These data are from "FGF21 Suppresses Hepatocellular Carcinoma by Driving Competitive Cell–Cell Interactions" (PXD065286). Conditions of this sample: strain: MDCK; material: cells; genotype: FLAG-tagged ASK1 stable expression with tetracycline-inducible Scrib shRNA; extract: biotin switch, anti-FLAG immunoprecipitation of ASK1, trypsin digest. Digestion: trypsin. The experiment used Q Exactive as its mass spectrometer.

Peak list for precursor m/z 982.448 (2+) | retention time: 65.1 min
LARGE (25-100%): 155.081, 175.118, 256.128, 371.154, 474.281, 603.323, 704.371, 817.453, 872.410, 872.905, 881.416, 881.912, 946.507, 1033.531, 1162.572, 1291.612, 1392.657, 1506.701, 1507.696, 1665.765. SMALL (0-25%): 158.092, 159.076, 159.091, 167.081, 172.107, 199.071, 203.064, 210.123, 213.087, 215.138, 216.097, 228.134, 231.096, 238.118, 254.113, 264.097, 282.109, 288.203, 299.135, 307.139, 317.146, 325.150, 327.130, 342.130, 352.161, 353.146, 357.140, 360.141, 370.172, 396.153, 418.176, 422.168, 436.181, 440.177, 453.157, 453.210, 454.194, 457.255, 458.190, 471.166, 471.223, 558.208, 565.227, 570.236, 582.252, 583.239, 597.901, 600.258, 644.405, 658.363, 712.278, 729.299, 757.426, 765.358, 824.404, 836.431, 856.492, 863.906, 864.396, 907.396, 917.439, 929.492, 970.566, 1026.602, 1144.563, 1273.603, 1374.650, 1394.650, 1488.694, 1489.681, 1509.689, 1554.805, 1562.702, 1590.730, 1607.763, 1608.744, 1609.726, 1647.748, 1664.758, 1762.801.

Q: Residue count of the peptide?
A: 17 residues long.

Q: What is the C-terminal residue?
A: Arginine (R).

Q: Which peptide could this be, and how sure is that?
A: DSPGTNTEESELTEWLR
Certainty: confident, 99%
Other possibilities: none

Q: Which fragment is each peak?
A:
ion	m/z
y1	175.118
y2	288.203
y3	474.281
y4	603.323
y5	704.371
y6	817.453
y7	946.507
y8	1033.531
y9	1162.572
y10	1291.612
y11	1392.657
y12	1506.701
y13	1607.763
y14	1664.758
y15++	881.416
b2	203.064
b4	357.140
b5	458.190
y1-NH3	158.092
y3-NH3	457.255
y9-H2O	1144.563
y10-H2O	1273.603
y11-H2O	1374.650
y12-H2O	1488.694
y12-NH3	1489.681
y13-NH3	1590.730
y14-NH3	1647.748
y15-H2O++	872.410
y15-NH3++	872.905
b3-H2O	282.109
b5-H2O	440.177
int PG	155.081
int GT	159.076
int TE-H2O	213.087
int LT	215.138
int TN	216.097
int TE	231.096
int PGT-H2O	238.118
int PGT	256.128
int TNT-H2O	299.135
int TNT	317.146
int TEE-H2O	342.130
int TEE	360.141
int PGTN	370.172
int PGTNTE	600.258
imm(W)	159.091
y15++ iso1	881.912
y12 iso1	1507.696

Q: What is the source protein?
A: mitogen-activated protein kinase kinase kinase (MAP3K5, A0A8C0M897), residues 1294 to 1310.

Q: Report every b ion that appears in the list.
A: b2, b4 and b5.

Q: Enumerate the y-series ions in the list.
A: y1, y2, y3, y4, y5, y6, y7, y8, y9, y10, y11, y12, y13, y14 and y15.